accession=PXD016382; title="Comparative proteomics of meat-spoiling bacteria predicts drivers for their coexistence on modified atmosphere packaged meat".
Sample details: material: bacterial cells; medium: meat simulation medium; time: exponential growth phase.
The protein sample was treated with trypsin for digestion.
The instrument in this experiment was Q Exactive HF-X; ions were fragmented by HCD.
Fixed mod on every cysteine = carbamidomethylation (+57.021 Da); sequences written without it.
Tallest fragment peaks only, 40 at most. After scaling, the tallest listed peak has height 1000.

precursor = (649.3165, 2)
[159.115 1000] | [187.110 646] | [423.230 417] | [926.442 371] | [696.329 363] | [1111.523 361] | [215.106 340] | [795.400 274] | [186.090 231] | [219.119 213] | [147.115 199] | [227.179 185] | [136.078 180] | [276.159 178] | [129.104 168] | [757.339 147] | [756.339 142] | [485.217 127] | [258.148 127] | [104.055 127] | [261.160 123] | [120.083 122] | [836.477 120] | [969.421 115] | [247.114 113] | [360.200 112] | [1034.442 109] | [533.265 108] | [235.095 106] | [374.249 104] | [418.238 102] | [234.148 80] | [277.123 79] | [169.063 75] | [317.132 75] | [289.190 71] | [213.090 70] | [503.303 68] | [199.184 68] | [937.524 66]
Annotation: 159.115: a2; 187.110: b2; 926.442: y8; 696.329: y6; 1111.523: y10; 795.400: y7; 186.090: GQ internal; 147.115: y1; 136.078: imm. Y; 129.104: y1-H2O; 104.055: imm. M; 533.265: y5; 418.238: y4; 317.132: GQM internal; 289.190: y3
Interpretation: SVGQMVYDEAAK, 99%
Modifications: none; Precursor error: +12.7 ppm; Intensity explained: 56%; Backbone bonds with an ion: 8 of 11; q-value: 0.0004; Protein match: ATP-dependent helicase/nuclease subunit A (addA, A0A7Z8G4J8); Taxon: Carnobacterium divergens; Precursor neutral mass: 1296.618 Da; Residues whose order the peaks leave open: S1-V2, G3-Q4